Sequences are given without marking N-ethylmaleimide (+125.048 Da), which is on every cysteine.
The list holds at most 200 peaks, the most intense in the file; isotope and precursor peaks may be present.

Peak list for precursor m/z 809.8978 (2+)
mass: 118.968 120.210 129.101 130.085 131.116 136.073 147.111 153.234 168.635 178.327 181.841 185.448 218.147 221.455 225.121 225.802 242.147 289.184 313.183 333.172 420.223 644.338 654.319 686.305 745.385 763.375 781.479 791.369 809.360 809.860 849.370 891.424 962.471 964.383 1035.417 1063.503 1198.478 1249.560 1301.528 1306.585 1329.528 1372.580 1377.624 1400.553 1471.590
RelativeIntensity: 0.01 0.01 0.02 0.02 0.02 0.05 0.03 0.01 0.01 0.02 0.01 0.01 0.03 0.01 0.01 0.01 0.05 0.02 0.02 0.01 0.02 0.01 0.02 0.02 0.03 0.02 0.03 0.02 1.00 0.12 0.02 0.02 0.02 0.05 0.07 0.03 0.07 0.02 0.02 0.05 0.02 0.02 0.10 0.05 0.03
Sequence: LQAGGETAQSLTEGEK
Assignment confidence: 0.90
Modified residues: none | Molecular formula: C66H111N19O28 | Explained intensity: 18% | Order taken from the database: L1-Q2, G5-E6, S10-E13, G14-E15
Ion assignments:
| m/z | ion |
|---|---|
| 147.111 | y1 |
| 333.172 | y3 |
| 763.375 | y7 |
| 891.424 | y8 |
| 962.471 | y9 |
| 1063.503 | y10 |
| 1249.560 | y12 |
| 1306.585 | y13 |
| 1377.624 | y14 |
| 242.147 | b2 |
| 313.183 | b3 |
| 129.101 | y1-18 |
| 130.085 | y1-17 |
| 225.121 | b2-17 |
Probably mixed in: AREEAEYDAYMAAK, 2+, precursor 809.36. Ions: y2 218.147, y3 289.184, y4 420.223, y6 654.319, b6 686.305, b8 964.383, b9 1035.417, b10 1198.478, b11 1329.528, b12 1400.553, b13 1471.590

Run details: Species in the dataset: Yarrowia lipolytica and Rhodotorula toruloides. Digestion of the proteins employed trypsin. MS/MS fragmentation: HCD.